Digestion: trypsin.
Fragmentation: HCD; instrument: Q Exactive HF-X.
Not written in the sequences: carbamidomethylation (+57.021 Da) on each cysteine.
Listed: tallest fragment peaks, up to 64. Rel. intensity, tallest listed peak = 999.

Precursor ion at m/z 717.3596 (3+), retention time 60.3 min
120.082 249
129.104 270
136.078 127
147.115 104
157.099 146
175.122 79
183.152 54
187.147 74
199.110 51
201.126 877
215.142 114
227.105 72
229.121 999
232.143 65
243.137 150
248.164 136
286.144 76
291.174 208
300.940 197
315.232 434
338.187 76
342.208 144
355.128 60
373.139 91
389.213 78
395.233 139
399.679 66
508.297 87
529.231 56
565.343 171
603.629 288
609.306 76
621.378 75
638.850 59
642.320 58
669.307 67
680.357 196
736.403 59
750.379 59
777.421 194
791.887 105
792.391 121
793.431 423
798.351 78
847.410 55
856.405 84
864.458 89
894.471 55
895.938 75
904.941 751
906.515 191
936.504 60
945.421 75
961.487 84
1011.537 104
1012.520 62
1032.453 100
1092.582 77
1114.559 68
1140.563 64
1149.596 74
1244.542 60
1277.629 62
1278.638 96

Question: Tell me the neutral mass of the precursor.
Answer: 2149.057 Da, i.e. (m/z − 1.00728) × 3.

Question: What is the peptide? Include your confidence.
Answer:
#1 DLLPEGFTHEFSPN[Deamidated]GIFTK, 99%

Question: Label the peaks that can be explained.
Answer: 147.115 [y(1)]; 248.164 [y(2)]; 395.233 [y(3)]; 565.343 [y(5)]; 680.357 [y(6)]; 777.421 [y(7)]; 389.213 [y(7)^2]; 864.458 [y(8)]; 1011.537 [y(9)]; 1140.563 [y(10)]; 1277.629 [y(11)]; 791.887 [y(14)^2]; 856.405 [y(15)^2]; 904.941 [y(16)^2]; 603.629 [y(16)^3]; 961.487 [y(17)^2]; 229.121 [b(2)]; 342.208 [b(3)]; 129.104 [y(1)-H2O]; 847.410 [y(15)-H2O^2]; 895.938 [y(16)-H2O^2]; 201.126 [a(2)]; 199.110 [internal PE-CO]; 227.105 [internal PE]; 286.144 [internal N[Deamidated]GI]; 669.307 [internal PEGFTH]; 120.082 [F immonium]; 792.391 [y(14)^2 isotope]; 1278.638 [y(11) isotope]